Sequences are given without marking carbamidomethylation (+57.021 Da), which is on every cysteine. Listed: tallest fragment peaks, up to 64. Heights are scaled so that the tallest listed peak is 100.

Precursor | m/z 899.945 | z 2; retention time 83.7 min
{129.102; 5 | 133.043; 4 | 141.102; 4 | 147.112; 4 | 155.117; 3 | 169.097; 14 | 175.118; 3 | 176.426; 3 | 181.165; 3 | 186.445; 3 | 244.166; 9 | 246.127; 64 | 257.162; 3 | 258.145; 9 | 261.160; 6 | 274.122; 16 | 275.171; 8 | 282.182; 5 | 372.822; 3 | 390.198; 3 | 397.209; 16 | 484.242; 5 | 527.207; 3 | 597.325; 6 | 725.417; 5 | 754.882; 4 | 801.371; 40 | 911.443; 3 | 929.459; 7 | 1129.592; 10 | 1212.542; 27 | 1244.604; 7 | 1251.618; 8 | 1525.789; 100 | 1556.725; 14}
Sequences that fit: {"CIPALDSLKPANEDQK": "strong, 90%"}
Modifications: only the fixed ones
Calculated monoisotopic mass: 1797.8931 Da
Matched intensity: 80%
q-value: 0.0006
Protein match: 60 kDa heat shock protein, mitochondrial (Hspd1, P63039)
Residues: 447-462
Species: Rattus norvegicus
Order taken from the database: C1-I2, P3-L5, S7-L8, P10-E13
Annotation:
129.102	y1-H2O
133.043	a1
141.102	internal PA-CO
147.112	y1
169.097	internal PA
246.127	a2
257.162	y2-H2O
258.145	y2-NH3
274.122	b2
275.171	y2
282.182	internal IPA
390.198	y3
397.209	internal PALD
484.242	internal PALDS
527.207	internal PANED
597.325	internal PALDSL
754.882	y14-NH3²⁺
801.371	y7
911.443	y8-H2O
929.459	y8
1129.592	y10
1244.604	y11
1525.789	y14

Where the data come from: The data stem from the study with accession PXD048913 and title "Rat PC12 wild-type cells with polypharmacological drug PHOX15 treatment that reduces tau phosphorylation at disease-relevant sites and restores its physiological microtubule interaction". In terms of species, the sample is from Rattus norvegicus. The protease used was trypsin. Spectra were acquired on Q Exactive.